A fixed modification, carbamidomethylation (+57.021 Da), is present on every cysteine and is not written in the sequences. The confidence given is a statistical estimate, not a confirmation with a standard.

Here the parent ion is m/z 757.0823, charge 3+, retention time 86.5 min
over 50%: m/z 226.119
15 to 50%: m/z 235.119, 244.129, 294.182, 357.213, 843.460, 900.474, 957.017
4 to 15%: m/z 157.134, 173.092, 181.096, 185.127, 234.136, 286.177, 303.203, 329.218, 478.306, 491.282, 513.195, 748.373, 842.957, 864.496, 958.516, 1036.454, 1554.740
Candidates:
* ATALLDSGANLQRPLWASTGVK	0.90
Mass error: +1.1 ppm
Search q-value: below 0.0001
Protein match: Transaldolase (tal, A0ACD4BAX5)
Position in protein: 253-274
Observed mass: 2268.225 Da
Order taken from the database: A1-T2, S7-A17, S18-T19, G20-K22
Marked peaks: [(226.119, "b3-H2O"), (244.129, "b3"), (357.213, "b4"), (900.474, "y17++"), (957.017, "y18++"), (185.127, "int(AL)"), (157.134, "int(AL-CO)"), (329.218, "a4"), (303.203, "y3"), (842.957, "y16++"), (491.282, "y5"), (173.092, "b2"), (286.177, "y3-NH3")]

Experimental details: The sample originates from Microbacterium sp. Experimental condition: strain: Viu2A. Peptides were generated by digestion with trypsin. The peptides were measured on Q Exactive HF.